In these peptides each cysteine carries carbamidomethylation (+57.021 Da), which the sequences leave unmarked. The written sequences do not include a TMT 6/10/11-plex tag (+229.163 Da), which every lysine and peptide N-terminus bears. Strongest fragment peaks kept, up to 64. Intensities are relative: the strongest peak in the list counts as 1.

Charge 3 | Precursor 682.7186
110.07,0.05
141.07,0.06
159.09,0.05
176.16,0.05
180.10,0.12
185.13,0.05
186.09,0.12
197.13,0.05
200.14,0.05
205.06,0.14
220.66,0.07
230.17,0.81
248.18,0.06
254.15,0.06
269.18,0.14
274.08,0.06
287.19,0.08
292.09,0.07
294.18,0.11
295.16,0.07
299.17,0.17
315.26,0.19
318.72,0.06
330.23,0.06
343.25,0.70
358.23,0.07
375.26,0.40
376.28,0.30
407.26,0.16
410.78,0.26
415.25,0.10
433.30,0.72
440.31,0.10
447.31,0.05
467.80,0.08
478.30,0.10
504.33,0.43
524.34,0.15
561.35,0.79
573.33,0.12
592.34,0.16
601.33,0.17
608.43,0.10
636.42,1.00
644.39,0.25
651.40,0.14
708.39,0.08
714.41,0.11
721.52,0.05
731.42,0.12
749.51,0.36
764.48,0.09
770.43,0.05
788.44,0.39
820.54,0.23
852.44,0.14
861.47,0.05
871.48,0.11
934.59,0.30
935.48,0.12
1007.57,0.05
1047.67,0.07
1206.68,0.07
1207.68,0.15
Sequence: LPPVLANLM(ox)GSM(ox)GAGK (prob. 99%)
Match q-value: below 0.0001; Observed mass: 2045.134 Da
Assigned peaks: 376.28: y(1), 433.30: y(2), 504.33: y(3), 561.35: y(4), 708.39: y(5), 852.44: y(7), 343.25: b(1), 440.31: b(2), 636.42: b(4), 749.51: b(5), 820.54: b(6), 934.59: b(7), 1047.67: b(8), 644.39: y(5)-CH4SO, 731.42: y(6)-CH4SO, 788.44: y(7)-CH4SO, 935.48: y(8)-CH4SO, 315.26: a(1), 608.43: a(4), 721.52: a(5), 185.13: internal LA, 186.09: internal AN, 197.13: internal PV, 205.06: internal M(ox)G, 274.08: internal M(ox)GS-H2O, 292.09: internal M(ox)GS, 294.18: internal PPV, 299.17: internal LAN, 407.26: internal PPVL, 478.30: internal PPVLA, 592.34: internal PPVLAN, 230.17: whole tag

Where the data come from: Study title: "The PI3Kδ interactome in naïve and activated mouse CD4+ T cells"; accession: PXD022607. Organism: Mus musculus. Enzymatic digestion was performed using trypsin. Fragmentation by HCD; spectra measured on Q Exactive Plus.